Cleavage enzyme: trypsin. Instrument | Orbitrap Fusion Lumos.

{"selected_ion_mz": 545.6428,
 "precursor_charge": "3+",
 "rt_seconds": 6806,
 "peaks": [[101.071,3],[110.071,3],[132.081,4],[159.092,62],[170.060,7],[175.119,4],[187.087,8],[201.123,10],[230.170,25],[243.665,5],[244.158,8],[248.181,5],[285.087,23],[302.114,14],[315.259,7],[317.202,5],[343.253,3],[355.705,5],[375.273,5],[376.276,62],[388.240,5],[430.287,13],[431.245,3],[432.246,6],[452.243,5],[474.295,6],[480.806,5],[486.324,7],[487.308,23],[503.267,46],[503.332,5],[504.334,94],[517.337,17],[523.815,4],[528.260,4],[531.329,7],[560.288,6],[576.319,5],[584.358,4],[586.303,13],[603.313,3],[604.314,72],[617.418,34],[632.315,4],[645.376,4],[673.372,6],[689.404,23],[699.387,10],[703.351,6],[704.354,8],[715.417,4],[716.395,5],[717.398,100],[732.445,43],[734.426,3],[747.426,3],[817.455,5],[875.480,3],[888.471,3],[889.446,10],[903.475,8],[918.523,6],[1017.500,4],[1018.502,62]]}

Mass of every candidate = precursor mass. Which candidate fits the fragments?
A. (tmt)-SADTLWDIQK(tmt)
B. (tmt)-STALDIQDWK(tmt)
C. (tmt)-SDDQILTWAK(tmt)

A; (tmt)-SADTLWDIQK(tmt). Match counts for b and y ions: 12 for A, 4 for B and 4 for C.

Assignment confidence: high
Annotation: imm Q (101.07) | imm W (159.09) | intact tag (230.17) | y2-NH3(2+) (244.16) | int(WD) (302.11) | b1 (317.20) | y1 (376.28) | b2 (388.24) | y2-H2O (486.32) | y2-NH3 (487.31) | b3 (503.27) | y2 (504.33) | a4 (576.32) | b4-H2O (586.30) | b4 (604.31) | y3 (617.42) | a5 (689.40) | b5-H2O (699.39) | y4-NH3 (715.42) | b5 (717.40) | y4 (732.45) | a6 (875.48) | b6 (903.48) | y5 (918.52) | b7 (1018.50)